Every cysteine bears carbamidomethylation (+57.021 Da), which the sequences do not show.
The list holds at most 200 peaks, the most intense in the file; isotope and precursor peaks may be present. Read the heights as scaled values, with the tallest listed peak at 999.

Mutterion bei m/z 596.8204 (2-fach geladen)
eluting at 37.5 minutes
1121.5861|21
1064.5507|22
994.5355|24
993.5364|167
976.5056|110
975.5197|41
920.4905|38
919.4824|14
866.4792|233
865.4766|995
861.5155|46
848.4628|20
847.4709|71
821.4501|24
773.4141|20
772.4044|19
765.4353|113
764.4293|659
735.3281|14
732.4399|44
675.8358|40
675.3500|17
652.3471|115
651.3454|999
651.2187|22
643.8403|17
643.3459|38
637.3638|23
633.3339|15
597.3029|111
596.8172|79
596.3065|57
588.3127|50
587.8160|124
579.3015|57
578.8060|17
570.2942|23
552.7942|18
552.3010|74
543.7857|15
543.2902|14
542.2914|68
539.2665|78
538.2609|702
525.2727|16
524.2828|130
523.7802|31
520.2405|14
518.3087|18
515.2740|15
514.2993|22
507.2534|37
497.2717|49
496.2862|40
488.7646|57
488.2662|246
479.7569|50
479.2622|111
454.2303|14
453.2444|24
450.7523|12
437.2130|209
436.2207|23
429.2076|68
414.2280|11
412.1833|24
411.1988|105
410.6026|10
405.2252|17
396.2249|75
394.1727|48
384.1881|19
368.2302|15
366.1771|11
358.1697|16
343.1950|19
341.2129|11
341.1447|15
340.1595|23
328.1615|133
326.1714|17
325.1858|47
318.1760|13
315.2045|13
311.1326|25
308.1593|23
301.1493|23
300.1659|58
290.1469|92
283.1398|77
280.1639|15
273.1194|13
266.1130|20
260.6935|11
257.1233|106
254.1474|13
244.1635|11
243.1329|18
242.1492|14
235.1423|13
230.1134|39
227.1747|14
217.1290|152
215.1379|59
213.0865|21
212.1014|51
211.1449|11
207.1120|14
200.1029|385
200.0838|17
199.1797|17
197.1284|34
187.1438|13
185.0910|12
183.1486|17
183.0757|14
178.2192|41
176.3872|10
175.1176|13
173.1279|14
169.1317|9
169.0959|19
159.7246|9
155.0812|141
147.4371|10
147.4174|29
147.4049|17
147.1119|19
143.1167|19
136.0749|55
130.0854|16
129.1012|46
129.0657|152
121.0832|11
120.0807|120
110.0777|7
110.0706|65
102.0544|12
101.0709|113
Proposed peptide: AGAQTLLTFRD
Confidence: very strong, 99%
Other possibilities: none in contention
Error: +1.2 ppm
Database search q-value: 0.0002
Matched peaks: y5 651.3454 | y7 865.4766 | y4 538.2609 | y6 764.4293 | b3 200.1029 | y8-H2O++ 488.2662 | y7 isotope 866.4792 | y3 437.2130 | y8 993.5364 | b2 129.0657 | b4 328.1615 | b6-H2O 524.2828 | precursor-H2O++ 587.8160 | imm(F) 120.0807 | y5 isotope 652.3471 | a2 101.0709 | y6 isotope 765.4353 | y8-NH3 976.5056 | internal GAQ 257.1233 | b5-H2O 411.1988 | y2 290.1469 | precursor++ 596.8172 | y4 isotope 539.2665 | internal AQT-H2O 283.1398 | y10-H2O++ 552.3010 | y7-H2O 847.4709 | b5 429.2076 | b6 542.2914 | internal TL 215.1379 | a4 300.1659 | y8-H2O++ isotope 488.7646 | internal QT-H2O 212.1014 | precursor-H2O++ isotope 588.3127 | y8++ 497.2717 | internal QTL-H2O 325.1858 | y8-H2O 975.5197 | internal QT 230.1134 | internal TL-H2O 197.1284 | y9-H2O++ 523.7802 | b4-NH3 311.1326 | b5-NH3 412.1833 | y8 isotope 994.5355 | internal AQT 301.1493 | b7-H2O 637.3638 | a6 514.2993 | y10 1121.5861 | y7-H2O isotope 848.4628 | internal QTL 343.1950 | y10-H2O++ isotope 552.7942 | internal LTFR 518.3087 | internal TFR 405.2252 | internal LL-CO 199.1797 | internal GAQT 358.1697 | y5-H2O 633.3339 | b6 isotope 543.2902 | internal LL 227.1747 | y2-NH3 273.1194 | internal TL-CO 187.1438 | internal AQTL 414.2280 | imm(F) isotope 121.0832

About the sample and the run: The sample: run type: standard; material: synthetic tryptic peptide pool. Peptides were fragmented with HCD and the spectra were recorded on Orbitrap Fusion ETD. The peptides are synthetic standards.